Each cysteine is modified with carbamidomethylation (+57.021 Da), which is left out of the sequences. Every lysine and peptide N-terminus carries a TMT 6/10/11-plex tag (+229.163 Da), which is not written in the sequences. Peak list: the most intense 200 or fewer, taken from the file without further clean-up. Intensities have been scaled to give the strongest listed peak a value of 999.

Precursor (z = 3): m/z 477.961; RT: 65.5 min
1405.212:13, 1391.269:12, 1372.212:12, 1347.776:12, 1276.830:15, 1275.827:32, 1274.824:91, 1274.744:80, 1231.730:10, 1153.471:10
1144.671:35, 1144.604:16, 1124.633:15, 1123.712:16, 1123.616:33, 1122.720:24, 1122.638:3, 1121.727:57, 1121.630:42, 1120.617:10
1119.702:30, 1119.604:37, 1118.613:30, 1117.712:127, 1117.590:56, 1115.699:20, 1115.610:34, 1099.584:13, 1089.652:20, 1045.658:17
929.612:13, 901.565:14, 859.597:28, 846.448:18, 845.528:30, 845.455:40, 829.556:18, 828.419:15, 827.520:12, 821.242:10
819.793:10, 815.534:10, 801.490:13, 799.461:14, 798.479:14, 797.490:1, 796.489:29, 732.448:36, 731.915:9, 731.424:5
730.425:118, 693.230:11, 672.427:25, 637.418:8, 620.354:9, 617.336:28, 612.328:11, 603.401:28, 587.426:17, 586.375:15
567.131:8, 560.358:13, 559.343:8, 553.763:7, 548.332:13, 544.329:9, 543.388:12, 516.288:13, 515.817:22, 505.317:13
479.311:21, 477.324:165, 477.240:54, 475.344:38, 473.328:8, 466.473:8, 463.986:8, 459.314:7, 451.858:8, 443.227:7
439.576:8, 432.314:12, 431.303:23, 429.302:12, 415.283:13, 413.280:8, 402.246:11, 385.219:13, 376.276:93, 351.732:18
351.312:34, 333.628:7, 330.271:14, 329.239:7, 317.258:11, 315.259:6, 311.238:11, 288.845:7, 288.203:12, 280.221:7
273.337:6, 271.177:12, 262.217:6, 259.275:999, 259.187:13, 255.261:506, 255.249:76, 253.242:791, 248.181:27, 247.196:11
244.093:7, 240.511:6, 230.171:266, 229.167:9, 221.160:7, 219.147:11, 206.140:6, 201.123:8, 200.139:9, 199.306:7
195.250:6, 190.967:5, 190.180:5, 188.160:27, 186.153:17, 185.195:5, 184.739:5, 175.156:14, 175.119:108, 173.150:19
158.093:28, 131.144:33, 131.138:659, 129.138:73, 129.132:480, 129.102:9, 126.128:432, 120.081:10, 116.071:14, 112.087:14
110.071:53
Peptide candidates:
1. KLESNINR [0.75]
2. KLESNNIR [0.15]
Two adjacent residues could be the other way round.
Observed mass: 1430.861 Da
Peak annotations, assuming the first: 175.119 y(1) +R | 402.246 y(3) +IN | 516.288 y(4) +N | 845.455 y(7) +LES | 587.426 b(1) +K | 829.556 b(3) +LE | 415.283 b(3)^2+ | 515.817 b(5)^2+ +SN | 158.093 y(1)-NH3 | 385.219 y(3)-NH3 | 828.419 y(7)-NH3 | 112.087 imm(R-NH3) | 230.171 tag ion | 126.128 reporter | 129.132 reporter | 129.138 reporter | 131.138 reporter | 131.144 reporter

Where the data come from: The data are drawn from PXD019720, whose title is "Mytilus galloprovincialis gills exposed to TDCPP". Biological source: Mytilus galloprovincialis. Experimental condition: run type: fraction series; material: gills; mixed conditions: control, solvent control (acetone) and TDCPP 10 µg/L at 7 and 28 days; extract: high pH reversed-phase peptide fraction; fraction: fraction 6. The proteins had been digested by trypsin. The data come from LTQ Orbitrap Elite.